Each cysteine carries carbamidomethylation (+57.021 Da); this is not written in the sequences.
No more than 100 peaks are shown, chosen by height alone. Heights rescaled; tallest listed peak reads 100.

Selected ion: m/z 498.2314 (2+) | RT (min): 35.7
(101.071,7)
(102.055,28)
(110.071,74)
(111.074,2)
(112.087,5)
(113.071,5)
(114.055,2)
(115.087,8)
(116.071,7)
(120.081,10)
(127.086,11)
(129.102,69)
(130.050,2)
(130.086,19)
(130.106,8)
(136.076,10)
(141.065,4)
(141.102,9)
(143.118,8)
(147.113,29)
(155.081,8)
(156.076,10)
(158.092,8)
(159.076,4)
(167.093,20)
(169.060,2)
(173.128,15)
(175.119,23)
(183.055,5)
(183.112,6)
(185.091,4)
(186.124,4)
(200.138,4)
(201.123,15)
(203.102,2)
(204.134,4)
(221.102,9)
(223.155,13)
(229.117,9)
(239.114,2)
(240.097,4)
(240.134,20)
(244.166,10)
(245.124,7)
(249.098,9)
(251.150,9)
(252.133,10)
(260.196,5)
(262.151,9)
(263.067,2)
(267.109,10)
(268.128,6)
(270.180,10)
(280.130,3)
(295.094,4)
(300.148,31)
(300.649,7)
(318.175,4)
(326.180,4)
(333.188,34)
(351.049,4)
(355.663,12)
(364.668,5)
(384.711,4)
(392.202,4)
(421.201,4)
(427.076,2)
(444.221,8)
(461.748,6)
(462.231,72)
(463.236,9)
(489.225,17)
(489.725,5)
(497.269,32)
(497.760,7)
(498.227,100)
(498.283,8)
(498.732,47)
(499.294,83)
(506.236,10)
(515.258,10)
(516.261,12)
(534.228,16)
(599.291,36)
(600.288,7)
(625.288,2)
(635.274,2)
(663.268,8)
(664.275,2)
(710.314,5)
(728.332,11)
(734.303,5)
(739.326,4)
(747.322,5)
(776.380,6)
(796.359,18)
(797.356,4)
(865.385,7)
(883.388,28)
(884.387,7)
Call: (-17.03)-QGVEHEASR
Confidence: confident
Modified residues: cyclisation to pyroglutamate on the N-terminus
Chemical formula: C40H62N14O16
Matched intensity: 52%
Protein: Ly6/PLAUR domain-containing protein 3 (LYPD3, O95274)
Neutral mass: 994.448 Da
Stretches of unproven order: Q1-G2
Peak identities: 101.071 -> immonium Q, 102.055 -> immonium E, 110.071 -> immonium H, 111.074 -> immonium H isotope, 112.087 -> immonium R-NH3, 141.065 -> a2, 158.092 -> y1-NH3, 159.076 -> internal AS, 169.060 -> b2, 175.119 -> y1, 201.123 -> internal VE-CO, 229.117 -> internal VE, 239.114 -> internal EH-CO, 240.134 -> a3, 245.124 -> y2-NH3, 249.098 -> internal EH-H2O, 262.151 -> y2, 267.109 -> internal EH, 268.128 -> b3, 300.148 -> y5++, 300.649 -> y5++ isotope, 333.188 -> y3, 355.663 -> y6-H2O++, 364.668 -> y6++, 444.221 -> y4-H2O, 462.231 -> y4, 463.236 -> y4 isotope, 489.225 -> precursor-H2O++, 489.725 -> precursor-H2O++ isotope, 498.227 -> precursor++, 498.732 -> precursor++ isotope, 506.236 -> a5, 534.228 -> b5, 599.291 -> y5, 635.274 -> a6, 663.268 -> b6, 664.275 -> b6 isotope, 728.332 -> y6, 734.303 -> b7

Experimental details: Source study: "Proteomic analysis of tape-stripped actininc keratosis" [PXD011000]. The sample under study is from Homo sapiens. Sample conditions: material: skin stratum corneum (tape strip); clinical group: actinic keratosis lesion. Peptides were generated by digestion with trypsin. Mass spectrometer: Q Exactive. Fragmentation method: HCD.